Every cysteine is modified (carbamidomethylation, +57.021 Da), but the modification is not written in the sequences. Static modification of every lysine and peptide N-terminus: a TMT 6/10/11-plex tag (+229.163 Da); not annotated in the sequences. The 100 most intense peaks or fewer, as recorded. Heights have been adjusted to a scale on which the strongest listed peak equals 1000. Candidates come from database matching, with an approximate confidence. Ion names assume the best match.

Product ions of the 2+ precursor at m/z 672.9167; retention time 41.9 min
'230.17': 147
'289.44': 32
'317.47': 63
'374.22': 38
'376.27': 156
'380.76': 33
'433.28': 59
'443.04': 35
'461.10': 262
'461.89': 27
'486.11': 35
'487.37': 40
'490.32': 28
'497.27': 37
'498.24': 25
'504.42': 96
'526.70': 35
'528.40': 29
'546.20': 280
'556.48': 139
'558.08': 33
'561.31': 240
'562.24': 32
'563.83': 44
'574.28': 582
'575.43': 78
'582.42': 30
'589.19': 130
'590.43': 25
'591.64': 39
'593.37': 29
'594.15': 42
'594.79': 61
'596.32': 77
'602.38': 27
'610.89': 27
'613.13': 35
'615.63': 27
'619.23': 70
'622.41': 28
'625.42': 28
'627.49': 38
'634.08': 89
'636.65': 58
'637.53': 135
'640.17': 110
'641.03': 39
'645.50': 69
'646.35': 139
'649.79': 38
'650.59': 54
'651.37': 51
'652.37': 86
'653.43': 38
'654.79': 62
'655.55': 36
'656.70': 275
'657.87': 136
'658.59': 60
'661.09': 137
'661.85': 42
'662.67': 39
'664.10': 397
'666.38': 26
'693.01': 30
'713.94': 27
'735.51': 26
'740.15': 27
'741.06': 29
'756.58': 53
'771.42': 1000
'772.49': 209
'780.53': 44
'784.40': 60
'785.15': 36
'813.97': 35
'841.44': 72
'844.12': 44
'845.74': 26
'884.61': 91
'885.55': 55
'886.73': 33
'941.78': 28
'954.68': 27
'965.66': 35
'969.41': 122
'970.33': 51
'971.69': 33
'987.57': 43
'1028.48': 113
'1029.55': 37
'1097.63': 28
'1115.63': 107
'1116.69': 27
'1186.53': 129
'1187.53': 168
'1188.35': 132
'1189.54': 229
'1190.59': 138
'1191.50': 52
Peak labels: y1 +K 376.27; y2 +Q 504.42; y3 +G 561.31; y5 +PL 771.42; y6 +L 884.61; y7 +S 971.69; y8 +G 1028.48; b2 +SG 374.22; b3 +S 461.10; b4 +L 574.28; b6 +PL 784.40; b7 +G 841.44; b8 +Q 969.41; a3 433.28; prec-H2O++ 664.10; y3 M+1 562.24; b4 M+1 575.43; y5 M+1 772.49; y6 M+1 885.55; b8 M+1 970.33; y8 M+1 1029.55
Possible sequences:
- SGSLPLGQK [0.99]
Chemical formula: C54[13C]8H107N13[15N]2O17 | Calculated monoisotopic mass: 1343.8178 Da | Intensity explained: 43% | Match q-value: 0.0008 | Organism: Mus musculus | Observed mass: 1343.819 Da | Order not shown by the fragments: P5-L6

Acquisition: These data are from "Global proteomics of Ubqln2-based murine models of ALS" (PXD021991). Species listed for the study: Homo sapiens and Mus musculus. Recorded for this sample: material: hippocampus; tmt channels: Ubqln2 knockout and wild type littermates mixed; method: TMT10-plex SPS-MS3, Orbitrap Fusion; fraction: 1. Digest: trypsin. Fragmentation was carried out by CID. The fragment scans are low resolution (about ±0.5 m/z).